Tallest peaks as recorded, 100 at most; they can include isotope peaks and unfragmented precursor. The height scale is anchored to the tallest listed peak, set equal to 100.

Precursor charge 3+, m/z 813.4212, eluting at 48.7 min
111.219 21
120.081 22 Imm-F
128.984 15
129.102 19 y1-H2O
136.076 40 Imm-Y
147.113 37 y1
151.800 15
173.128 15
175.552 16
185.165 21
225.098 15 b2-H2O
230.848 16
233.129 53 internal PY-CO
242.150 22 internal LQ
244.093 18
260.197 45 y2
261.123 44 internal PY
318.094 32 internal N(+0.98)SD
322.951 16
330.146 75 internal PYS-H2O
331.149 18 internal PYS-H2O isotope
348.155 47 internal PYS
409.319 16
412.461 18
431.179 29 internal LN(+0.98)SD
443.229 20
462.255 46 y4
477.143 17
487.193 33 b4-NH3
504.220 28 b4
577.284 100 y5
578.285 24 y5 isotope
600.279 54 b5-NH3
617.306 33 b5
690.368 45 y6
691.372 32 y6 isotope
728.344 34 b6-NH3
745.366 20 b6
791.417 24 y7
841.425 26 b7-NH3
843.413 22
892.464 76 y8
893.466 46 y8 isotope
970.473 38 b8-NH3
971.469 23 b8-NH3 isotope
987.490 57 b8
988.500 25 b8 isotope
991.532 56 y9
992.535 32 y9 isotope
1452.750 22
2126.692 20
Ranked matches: {"QNFNLQLEPYSLVTTLN(+0.98)SDLK": "99%"}
Modifications: deamidation on N17
Precursor error: +1.7 ppm
Matched intensity: 82%
Observed mass: 2437.242 Da

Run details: Proteins were digested with trypsin. The instrument was Q Exactive.